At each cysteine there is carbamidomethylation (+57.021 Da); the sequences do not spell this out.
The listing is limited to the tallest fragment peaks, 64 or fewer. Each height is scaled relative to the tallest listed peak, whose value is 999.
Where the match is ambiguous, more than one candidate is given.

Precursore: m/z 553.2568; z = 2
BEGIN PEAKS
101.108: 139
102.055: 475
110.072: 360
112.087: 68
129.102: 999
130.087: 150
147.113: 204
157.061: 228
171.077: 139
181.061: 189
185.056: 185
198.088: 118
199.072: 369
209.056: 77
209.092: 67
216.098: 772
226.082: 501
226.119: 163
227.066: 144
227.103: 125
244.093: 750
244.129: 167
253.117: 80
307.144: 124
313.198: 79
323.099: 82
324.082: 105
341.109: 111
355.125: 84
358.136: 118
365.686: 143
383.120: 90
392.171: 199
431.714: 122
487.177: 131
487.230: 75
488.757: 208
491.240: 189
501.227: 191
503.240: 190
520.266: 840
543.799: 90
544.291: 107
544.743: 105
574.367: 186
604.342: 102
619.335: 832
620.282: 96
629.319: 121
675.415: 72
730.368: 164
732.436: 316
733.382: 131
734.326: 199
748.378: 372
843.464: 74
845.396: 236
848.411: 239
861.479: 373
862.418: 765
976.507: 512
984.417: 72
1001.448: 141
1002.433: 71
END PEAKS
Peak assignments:
y1 +K: 147.113
y2 +C: 307.144
y4 +GR: 520.266
y5 +V: 619.335
y6 +E: 748.378
y7 +N: 862.418
y7^2: 431.714
b2 +NE: 244.093
b3 +N: 358.136
b4 +E: 487.177
y1-H2O: 129.102
y1-NH3: 130.087
y4-NH3: 503.240
y6-H2O: 730.368
y6-H2O^2: 365.686
y7-NH3: 845.396
y8-H2O^2: 487.230
b2-H2O: 226.082
b2-NH3: 227.066
b3-NH3: 341.109
a2: 216.098
precursor-NH3^2: 544.743
internal VGR: 313.198
immonium K: 101.108
immonium E: 102.055
immonium R-NH3: 112.087
Ranked matches:
* NENEVGRCK [99%]
Modifications: only the fixed ones
Theoretical neutral mass: 1104.4982 Da
Error: +0.8 ppm
Share of listed intensity explained: 58%
Bonds covered: 6 of 8
Taxon: Mus musculus

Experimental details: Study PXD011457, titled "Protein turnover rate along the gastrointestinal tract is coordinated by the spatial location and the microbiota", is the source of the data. The sample material stems from Mus musculus. The sample: treatment: germ-free. The digestion used trypsin. The method of fragmentation was HCD.